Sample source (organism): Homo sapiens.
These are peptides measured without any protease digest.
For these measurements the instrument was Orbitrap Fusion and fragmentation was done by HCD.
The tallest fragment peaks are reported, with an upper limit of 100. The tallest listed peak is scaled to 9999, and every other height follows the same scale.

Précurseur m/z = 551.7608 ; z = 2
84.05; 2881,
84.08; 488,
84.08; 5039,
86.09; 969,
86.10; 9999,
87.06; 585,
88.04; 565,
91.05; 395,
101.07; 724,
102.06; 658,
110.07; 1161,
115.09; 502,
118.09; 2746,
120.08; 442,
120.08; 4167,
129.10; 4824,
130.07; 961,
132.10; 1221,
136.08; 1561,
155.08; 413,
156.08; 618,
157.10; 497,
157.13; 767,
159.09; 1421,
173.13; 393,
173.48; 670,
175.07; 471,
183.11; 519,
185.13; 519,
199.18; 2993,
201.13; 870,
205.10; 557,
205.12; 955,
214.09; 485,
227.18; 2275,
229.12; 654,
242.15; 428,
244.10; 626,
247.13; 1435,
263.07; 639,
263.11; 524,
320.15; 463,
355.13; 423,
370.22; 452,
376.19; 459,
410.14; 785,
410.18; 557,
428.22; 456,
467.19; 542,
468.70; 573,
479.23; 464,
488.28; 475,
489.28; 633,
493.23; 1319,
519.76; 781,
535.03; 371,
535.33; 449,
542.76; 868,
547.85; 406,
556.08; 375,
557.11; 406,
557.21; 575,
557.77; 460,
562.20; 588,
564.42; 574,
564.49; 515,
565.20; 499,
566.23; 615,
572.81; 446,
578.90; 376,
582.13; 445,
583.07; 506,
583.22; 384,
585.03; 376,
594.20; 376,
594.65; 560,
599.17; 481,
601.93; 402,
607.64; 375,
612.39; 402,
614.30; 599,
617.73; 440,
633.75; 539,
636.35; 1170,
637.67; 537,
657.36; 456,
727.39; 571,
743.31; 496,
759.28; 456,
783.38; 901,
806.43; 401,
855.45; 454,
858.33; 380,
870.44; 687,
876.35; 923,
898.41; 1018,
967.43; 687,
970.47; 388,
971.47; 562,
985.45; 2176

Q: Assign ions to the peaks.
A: 86.10 [immonium L/I]; 88.04 [immonium D]; 118.09 [y1]; 120.08 [immonium F]; 199.18 [a2]; 205.12 [y2]; 227.18 [b2]; 320.15 [y3]; 376.19 [int(LFD)]; 410.14 [int(DFM[+15.9949])]; 410.18 [int(FDF)]; 467.19 [y4]; 489.28 [b4]; 519.76 [precursor-CH4SO++]; 542.76 [precursor-H2O++]; 557.21 [int(FDFM[+15.9949])]; 636.35 [b5]; 783.38 [b6]; 876.35 [y7]; 898.41 [b7]; 967.43 [b8-H2O]; 985.45 [b8]

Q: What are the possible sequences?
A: ILFDFM[+15.9949]DSV (99%)

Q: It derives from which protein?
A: Serine/threonine-protein phosphatase 2A 56 kDa regulatory subunit alpha isoform (PPP2R5A, Q15172), residues 80 to 88.

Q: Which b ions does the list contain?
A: b2, b4, b5, b6, b7 and b8.

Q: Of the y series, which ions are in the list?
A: y1, y2, y3, y4 and y7.

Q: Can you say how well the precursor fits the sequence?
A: Compared with the calculated m/z (551.7599), the error amounts to +1.6 ppm.